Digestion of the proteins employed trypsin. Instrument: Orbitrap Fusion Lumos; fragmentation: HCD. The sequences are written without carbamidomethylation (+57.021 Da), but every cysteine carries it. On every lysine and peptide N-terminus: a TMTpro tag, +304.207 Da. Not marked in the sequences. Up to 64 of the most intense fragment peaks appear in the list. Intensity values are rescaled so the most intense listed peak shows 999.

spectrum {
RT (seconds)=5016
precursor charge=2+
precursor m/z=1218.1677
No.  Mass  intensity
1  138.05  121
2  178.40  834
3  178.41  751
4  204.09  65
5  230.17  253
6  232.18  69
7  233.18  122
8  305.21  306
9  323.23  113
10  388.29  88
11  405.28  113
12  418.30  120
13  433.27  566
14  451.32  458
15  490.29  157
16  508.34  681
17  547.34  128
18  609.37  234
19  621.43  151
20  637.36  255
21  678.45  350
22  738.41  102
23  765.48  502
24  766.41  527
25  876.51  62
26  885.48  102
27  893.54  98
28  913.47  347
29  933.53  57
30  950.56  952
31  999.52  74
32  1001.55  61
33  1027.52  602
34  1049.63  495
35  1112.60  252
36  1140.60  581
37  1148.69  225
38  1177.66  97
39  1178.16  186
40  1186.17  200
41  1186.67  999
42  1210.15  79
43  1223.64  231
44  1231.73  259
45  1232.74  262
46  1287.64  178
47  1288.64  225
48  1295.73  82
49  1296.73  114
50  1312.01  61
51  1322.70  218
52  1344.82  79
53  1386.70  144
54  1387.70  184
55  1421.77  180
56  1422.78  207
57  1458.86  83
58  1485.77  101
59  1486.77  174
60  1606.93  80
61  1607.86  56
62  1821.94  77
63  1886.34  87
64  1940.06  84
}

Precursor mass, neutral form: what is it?
Take the m/z, subtract 1.00728, multiply what remains by 2, and you get 2434.321 Da.

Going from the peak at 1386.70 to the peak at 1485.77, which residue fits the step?
A gap of 99.07 fits valine (V), residue mass 99.07.

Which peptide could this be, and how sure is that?
1) QGFEFNIM[Oxidation]VVGQSGLGK | 99%

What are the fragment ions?
mz,ion
305.21,cleaved tag
405.28,a1
433.27,b1
451.32,y1
490.29,b2
508.34,y2
609.37,a3
621.43,y3
637.36,b3
678.45,y4
738.41,a4
765.48,y5
766.41,b4
876.51,y6-NH3
885.48,a5
893.54,y6
913.47,b5
933.53,y7-NH3
950.56,y7
999.52,a6
1027.52,b6
1049.63,y8
1112.60,a7
1140.60,b7
1148.69,y9
1186.17,precursor-CH4SO++
1223.64,b8-CH4SO
1231.73,y10-CH4SO
1232.74,y10-CH4SO 13C
1287.64,b8
1288.64,b8 13C
1295.73,y10
1296.73,y10 13C
1322.70,b9-CH4SO
1344.82,y11-CH4SO
1386.70,b9
1387.70,b9 13C
1421.77,b10-CH4SO
1422.78,b10-CH4SO 13C
1458.86,y12-CH4SO
1485.77,b10
1486.77,b10 13C

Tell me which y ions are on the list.
y1, y2, y3, y4, y5, y6, y7, y8, y9 and y10.